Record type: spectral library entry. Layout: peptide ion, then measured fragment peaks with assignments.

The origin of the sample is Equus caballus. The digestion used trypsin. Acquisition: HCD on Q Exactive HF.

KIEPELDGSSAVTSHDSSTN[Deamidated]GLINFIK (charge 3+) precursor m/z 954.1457
101.0712	131;
110.0716	221 immonium H;
120.0812	381 immonium F;
129.1024	999 y1-H2O;
130.0863	203 y1-NH3;
136.0759	250;
143.1181	361;
147.1127	345 y1;
159.0774	138 int SA;
159.0921	176;
175.1199	305;
186.1242	219;
200.1398	184 int IN-CO;
204.1344	174 y3++;
212.1040	134;
213.1236	280;
227.1030	196 int EP;
228.1353	154 int IN;
244.1660	148;
251.1043	132;
260.1973	166 y2;
353.2198	243 b3-H2O;
371.2282	362 b3;
407.2660	170 y3;
521.3100	275 y4;
723.8681	200 y13++;
764.3757	182;
792.3680	518;
804.4994	266 y7;
807.3897	131;
817.9056	147 y15++;
825.4245	144;
833.9059	184 b16++;
837.3964	140;
868.3915	155;
918.4515	144;
919.5131	206;
935.4456	137;
936.4254	179;
944.9696	240;
945.4460	197;
945.9846	211;
948.4742	193 precursor-NH3+++;
1018.5027	239 y20++;
1057.4929	250 b21++;
1105.5181	129 b22-NH3++;
1107.5730	140;
1114.0226	240 b22++;
1125.5402	187;
1127.5642	135 b11;
1164.0713	168;
1171.5619	155;
1174.5721	200;
1194.6392	157 y11;
1227.5897	214 b24++;
1245.6141	427 y24++;
1294.5548	219;
1301.6235	152 y25-NH3++;
1309.6644	238 y12;
1310.6404	269 b13-NH3;
1356.6237	176;
1413.6882	182;
1414.6980	195 b14;
1634.8027	136 y15
P(correct): 98%

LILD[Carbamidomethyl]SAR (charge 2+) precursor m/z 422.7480
110.0714	54;
120.0809	138;
127.0867	33;
129.1022	229;
130.0864	81;
132.0807	26;
136.0756	315;
141.0658	23 int SA-H2O;
141.1021	31;
143.1178	83;
147.1127	145;
153.1021	30;
158.0924	46 y1-NH3;
159.0766	91 int SA;
167.0940	26;
171.1130	28;
175.1190	211 y1;
177.1017	32;
183.1131	47;
185.1648	166;
186.1237	47;
187.0710	26;
187.1077	25;
197.1284	22;
199.1804	537 a2;
204.1341	49;
213.1593	34;
215.1138	29;
227.1752	121 b2;
235.1437	98;
240.1342	36;
246.1559	27 y2;
258.1448	60 int LD[Carbamidomethyl]-CO;
263.1386	63;
276.1341	25;
286.1392	73 int LD[Carbamidomethyl];
292.1672	23;
310.1760	162;
312.1645	42;
316.1621	39 y3-NH3;
329.1912	47;
333.1874	73 y3;
345.1766	30;
373.1723	28 int LD[Carbamidomethyl]S;
409.2495	39;
488.2093	52 y4-NH3;
497.7637	88;
504.2772	73;
505.2356	269 y4;
508.2380	25;
526.2703	24;
532.2855	42;
541.2803	158;
572.3076	67;
576.7980	28;
577.2546	30;
595.2726	26;
601.2924	44 y5-NH3;
615.3071	51;
618.3198	999 y5;
633.3195	180;
725.3694	26;
731.4039	150 y6;
746.4033	84
P(correct): 90%